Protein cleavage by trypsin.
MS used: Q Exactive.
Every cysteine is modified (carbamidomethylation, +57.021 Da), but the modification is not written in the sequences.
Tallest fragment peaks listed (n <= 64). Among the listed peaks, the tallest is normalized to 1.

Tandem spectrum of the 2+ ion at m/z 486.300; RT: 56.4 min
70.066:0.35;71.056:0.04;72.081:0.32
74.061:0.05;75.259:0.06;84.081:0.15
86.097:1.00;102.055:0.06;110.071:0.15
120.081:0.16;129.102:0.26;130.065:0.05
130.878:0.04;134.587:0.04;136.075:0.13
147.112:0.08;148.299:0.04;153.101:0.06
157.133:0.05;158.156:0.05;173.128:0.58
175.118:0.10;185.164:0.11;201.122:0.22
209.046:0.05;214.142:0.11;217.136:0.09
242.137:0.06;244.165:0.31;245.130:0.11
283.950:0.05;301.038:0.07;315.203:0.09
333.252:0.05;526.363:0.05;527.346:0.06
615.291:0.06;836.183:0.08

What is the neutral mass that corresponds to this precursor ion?
Mass (neutral) 970.585 Da, computed as (m/z − 1.00728) × 2.

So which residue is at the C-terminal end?
It is lysine (K).

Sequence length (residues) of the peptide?
It contains 9 residues.

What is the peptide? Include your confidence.
SLIMIVAPK
Confidence in the match: confident

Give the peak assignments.
- 86.097: Imm-L/I
- 173.128: a2
- 70.066: Imm-P
- 72.081: Imm-V
- 244.165: y2
- 129.102: y1-H2O
- 201.122: b2
- 84.081: Imm-K-NH3
- 245.130: internal IM
- 217.136: internal IM-CO
- 315.203: y3
- 147.112: y1
- 527.346: y5

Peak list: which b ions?
b2.

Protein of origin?
Translation initiation factor IF-3 (infC, A0A0K2G714), residues 154 to 162.

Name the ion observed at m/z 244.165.
m/z 244.165 is assigned as y2, that is, the last 2 residues (PK), charge 1+.

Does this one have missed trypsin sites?
No missed sites.